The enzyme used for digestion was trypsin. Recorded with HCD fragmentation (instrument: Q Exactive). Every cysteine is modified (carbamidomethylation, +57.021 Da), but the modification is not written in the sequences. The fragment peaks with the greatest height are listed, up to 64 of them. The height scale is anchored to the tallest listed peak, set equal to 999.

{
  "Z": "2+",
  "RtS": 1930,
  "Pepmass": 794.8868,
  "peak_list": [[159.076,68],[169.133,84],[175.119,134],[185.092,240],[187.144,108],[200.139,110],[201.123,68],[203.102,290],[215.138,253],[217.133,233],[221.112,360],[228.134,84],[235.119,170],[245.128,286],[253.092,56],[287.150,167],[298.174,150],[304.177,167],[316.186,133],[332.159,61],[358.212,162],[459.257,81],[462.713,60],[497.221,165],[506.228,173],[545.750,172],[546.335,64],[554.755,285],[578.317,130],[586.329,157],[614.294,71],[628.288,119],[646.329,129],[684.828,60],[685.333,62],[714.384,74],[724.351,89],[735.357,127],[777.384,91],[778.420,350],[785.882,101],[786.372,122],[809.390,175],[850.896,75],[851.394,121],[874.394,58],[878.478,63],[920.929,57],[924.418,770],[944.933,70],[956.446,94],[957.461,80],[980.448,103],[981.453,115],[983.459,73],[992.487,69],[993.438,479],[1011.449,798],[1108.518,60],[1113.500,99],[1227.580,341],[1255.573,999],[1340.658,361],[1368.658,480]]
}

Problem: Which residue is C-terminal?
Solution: T, threonine.

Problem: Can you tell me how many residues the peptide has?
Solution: 14 amino acid residues.

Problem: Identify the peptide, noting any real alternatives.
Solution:
1. FRPSSAYDSPFLTT: high

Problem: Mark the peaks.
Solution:
internal SA: 159.076
internal PS: 185.092
internal LT-CO: 187.144
y2-H2O: 203.102
internal LT: 215.138
internal PF-CO: 217.133
y2: 221.112
internal PF: 245.128
b2-NH3: 287.150
b2: 304.177
y3-H2O: 316.186
internal SPF: 332.159
internal PFL: 358.212
internal PFLT: 459.257
b8(2+): 462.713
b9-H2O(2+): 497.221
b9(2+): 506.228
b10-H2O(2+): 545.750
b10(2+): 554.755
y5: 578.317
b11(2+): 628.288
b6: 646.329
b12(2+): 684.828
b12(2+) M+1: 685.333
b13(2+): 735.357
prec-H2O(2+): 785.882
prec-NH3(2+): 786.372
b7: 809.390
b8: 924.418
a9: 983.459
b9-H2O: 993.438
b9: 1011.449
a11: 1227.580
b11: 1255.573
a12: 1340.658
b12: 1368.658

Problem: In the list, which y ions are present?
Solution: y2 and y5.

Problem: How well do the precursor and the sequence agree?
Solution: The expected m/z is 794.8857, making the error +1.3 ppm.

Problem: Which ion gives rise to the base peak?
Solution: At m/z 1255.573 the ion is b11, which denotes the first 11 residues (FRPSSAYDSPF), charge 1+.

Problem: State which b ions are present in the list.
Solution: b2, b6, b7, b8, b9, b10, b11, b12 and b13.